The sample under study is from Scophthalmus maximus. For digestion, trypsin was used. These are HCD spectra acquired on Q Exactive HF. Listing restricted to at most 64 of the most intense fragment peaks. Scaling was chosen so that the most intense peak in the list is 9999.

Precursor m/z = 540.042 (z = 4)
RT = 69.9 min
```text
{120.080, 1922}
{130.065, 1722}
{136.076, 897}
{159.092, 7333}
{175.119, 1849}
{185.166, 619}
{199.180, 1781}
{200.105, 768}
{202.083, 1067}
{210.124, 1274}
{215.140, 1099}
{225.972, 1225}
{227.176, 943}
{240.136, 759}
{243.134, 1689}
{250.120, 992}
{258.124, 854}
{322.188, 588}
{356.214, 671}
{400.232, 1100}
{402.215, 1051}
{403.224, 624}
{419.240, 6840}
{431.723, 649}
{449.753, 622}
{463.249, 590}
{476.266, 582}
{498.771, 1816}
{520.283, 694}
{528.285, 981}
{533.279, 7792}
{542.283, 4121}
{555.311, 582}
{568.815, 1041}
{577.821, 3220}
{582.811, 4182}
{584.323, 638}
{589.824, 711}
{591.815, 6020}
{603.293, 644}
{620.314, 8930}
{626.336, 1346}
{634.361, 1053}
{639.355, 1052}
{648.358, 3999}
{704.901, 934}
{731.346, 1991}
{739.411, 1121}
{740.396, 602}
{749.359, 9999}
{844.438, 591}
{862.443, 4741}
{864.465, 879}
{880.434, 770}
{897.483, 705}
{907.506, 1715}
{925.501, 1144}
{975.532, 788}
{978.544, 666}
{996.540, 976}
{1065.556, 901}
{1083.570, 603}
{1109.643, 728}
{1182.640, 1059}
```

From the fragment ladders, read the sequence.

The precursor is at m/z 540.042, its charge is 4+, and its neutral mass is 2156.139 Da.

Start at 19.018 (water plus a proton) and follow the y series from the C-terminus:
y1 175.119: +156.101 = R
y2 322.188: +147.069 = F
y3 419.240: +97.052 = P
y4 533.279: +114.039 = N
y5 620.314: +87.035 = S
y6 749.359: +129.045 = E
y7 862.443: +113.084 = L/I
y8 975.532: +113.089 = L/I
From the last y ion to the intact peptide (MH+): 1181.61 = an unresolved gap

b ladder from the N-terminus, baseline proton = 1.007:
b? 400.232: +399.225 = an unresolved gap
b? 626.336: +226.104 = maybe E + P; order not shown
b? 739.411: +113.075 = L/I
b? 925.501: +186.090 = W
b? 996.540: +71.039 = A
b? 1083.570: +87.030 = S
b? 1182.640: +99.070 = V

Sequence with mass gaps: [gap 399.225][gap 226.104]LWASVLLESNPFR. I and L are not distinguished.

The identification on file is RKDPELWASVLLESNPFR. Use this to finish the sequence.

The gap of 399.225 is RKD, calculated 399.223.
The gap of 226.104 is PE, calculated 226.095.
Peptide mass: 2156.138 Da (calculated).

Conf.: 0.99
Assigned peaks: {"y_6+": 749.359, "y_5+": 620.314, "y_4+": 533.279, "immonium W": 159.092, "y_3+": 419.240, "b_10++": 591.815, "y_7+": 862.443, "b_10-H2O++": 582.811, "b_9++": 542.283, "b_11++": 648.358, "y_6-H2O+": 731.346, "immonium F": 120.080, "y_1+": 175.119, "b_8++": 498.771, "internal LL-CO": 199.180, "internal EL": 243.134, "b_5+": 626.336, "y_3++": 210.124, "b_7+": 925.501, "b_6+": 739.411, "b_3+": 400.232, "internal EL-CO": 215.140, "internal SN": 202.083, "b_10+": 1182.640, "b_11-H2O++": 639.355, "y_3-NH3+": 402.215, "b_8+": 996.540, "internal LL": 227.176, "b_12++": 704.901, "b_9-H2O+": 1065.556, "internal WA": 258.124, "y_8+": 975.532, "b_4-H2O++": 240.136, "y_7++": 431.723, "y_5-NH3+": 603.293, "b_9+": 1083.570, "y_7-H2O+": 844.438, "b_7++": 463.249, "y_2+": 322.188}